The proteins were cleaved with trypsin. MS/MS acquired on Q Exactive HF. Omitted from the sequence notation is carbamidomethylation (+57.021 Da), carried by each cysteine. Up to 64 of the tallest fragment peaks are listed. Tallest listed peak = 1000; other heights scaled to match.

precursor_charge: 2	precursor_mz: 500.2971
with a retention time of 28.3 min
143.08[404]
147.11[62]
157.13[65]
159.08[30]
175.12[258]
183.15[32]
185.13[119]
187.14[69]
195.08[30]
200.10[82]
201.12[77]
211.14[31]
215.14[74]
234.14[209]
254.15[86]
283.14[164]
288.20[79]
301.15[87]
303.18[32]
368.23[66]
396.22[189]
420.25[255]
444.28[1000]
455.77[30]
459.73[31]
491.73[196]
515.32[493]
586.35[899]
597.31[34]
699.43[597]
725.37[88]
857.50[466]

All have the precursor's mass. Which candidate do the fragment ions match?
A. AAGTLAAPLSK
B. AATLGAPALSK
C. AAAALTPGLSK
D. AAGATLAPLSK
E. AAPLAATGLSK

Answer: A, AAGTLAAPLSK.

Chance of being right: 0.99
Assignments: b2 143.08, y1 147.11, int LA-28 157.13, int GT 159.08, int PL-28 183.15, int LA 185.13, int TL-28 187.14, b3 200.10, int LS 201.12, int PL 211.14, int TL 215.14, y2 234.14, b4-18 283.14, b4 301.15, b5-18 396.22, y9-18(2+) 420.25, y4 444.28, y10-18(2+) 455.77, y5 515.32, y6 586.35, y7 699.43, y9 857.50